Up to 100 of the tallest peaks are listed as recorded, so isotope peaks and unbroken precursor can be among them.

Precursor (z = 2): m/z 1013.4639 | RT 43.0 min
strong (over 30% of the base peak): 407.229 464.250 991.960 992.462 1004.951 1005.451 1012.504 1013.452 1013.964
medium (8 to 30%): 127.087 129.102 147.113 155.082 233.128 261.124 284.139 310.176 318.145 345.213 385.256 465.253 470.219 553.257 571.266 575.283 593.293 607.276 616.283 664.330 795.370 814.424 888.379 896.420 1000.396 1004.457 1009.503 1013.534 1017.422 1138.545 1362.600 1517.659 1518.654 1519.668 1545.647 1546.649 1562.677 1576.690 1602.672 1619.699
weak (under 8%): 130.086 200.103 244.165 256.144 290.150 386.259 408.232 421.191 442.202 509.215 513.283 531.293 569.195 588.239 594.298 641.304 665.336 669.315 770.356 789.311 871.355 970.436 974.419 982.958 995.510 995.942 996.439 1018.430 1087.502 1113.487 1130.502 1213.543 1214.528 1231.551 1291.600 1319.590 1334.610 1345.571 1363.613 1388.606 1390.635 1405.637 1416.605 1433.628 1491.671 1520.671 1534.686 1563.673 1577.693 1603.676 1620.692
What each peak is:
147.11 y1 +K
310.18 y2 +Y
407.23 y3 +P
464.25 y4 +G
593.29 y5 +E
664.33 y6 +A
795.37 y7 +M
896.42 y8 +T
1009.50 y9 +L
1138.55 y10 +E
588.24 b5
789.31 b7 +NS
888.38 b8 +V
1017.42 b9 +E
509.22 b9²⁺
1130.50 b10 +L
1231.55 b11 +T
616.28 b11²⁺
1362.60 b12 +M
1433.63 b13 +A
1562.68 b14 +E
1619.70 b15 +G
129.10 y1-H2O
130.09 y1-NH3
575.28 y5-H2O
871.36 b8-NH3
1000.40 b9-NH3
1113.49 b10-NH3
1213.54 b11-H2O
1214.53 b11-NH3
607.28 b11-H2O²⁺
1345.57 b12-NH3
1416.61 b13-NH3
1545.65 b14-NH3
1602.67 b15-NH3
1405.64 a13
1534.69 a14
1004.46 prec-H2O²⁺
1004.95 prec-NH3²⁺
127.09 int. GP-CO
155.08 int. GP
233.13 int. PY-CO
261.12 int. PY
318.15 int. GPY
408.23 y3 iso1
465.25 y4 iso1
594.30 y5 iso1
665.34 y6 iso1
1005.45 prec-NH3²⁺ iso1
1018.43 b9 iso1
1363.61 b12 iso1
1546.65 b14-NH3 iso1
1563.67 b14 iso1
1603.68 b15-NH3 iso1
1620.69 b15 iso1
ID: [+43.0058]-SGRDENSVELTMAEGPYK
Reliability: 0.99
Modified residues: carbamylation on the N-terminus
Theoretical neutral mass: 2024.9109 Da
Mass error: +1.1 ppm
Observed mass: 2024.913 Da
Order not shown by the fragments: S1-E5, N6-S7

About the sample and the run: Derived from Homo sapiens. Fragment ions were generated by HCD.